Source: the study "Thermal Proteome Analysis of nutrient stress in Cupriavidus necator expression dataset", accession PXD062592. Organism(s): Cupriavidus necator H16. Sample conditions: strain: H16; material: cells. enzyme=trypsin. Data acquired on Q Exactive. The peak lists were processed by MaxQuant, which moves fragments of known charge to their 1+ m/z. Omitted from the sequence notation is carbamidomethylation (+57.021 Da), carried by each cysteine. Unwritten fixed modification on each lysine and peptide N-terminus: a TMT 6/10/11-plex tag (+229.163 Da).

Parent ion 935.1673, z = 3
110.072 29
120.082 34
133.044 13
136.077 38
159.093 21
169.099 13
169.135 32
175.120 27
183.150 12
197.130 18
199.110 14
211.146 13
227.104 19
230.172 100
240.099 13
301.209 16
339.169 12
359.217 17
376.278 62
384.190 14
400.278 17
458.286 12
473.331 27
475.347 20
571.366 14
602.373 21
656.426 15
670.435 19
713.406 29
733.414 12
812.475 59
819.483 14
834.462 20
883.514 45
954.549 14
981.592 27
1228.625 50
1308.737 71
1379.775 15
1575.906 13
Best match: EPLSGVAANCPVAPETPLWLLSPR [0.90]
PTMs: only the fixed ones | Elemental formula: C124[13C]4H204N31[15N]O36S | Theoretical neutral mass: 2802.4941 Da | Mass error: -5.0 ppm | Intensity explained: 49% | Species: Cupriavidus necator | Observed mass: 2802.480 Da | Order not fixed by the main ion series: P2-G5, N9-C10, P11-V12, P14-T16, P17-P23
Interpreted peaks: 175.120 (y(1)); 981.592 (y(8)); 1308.737 (y(11)); 1379.775 (y(12)); 1575.906 (y(14)); 359.217 (b(1)); 713.406 (b(5)); 812.475 (b(6)); 883.514 (b(7)); 954.549 (b(8)); 1228.625 (b(10)); 133.044 (imm(C(cam))); 159.093 (imm(W)); 230.172 (intact tag)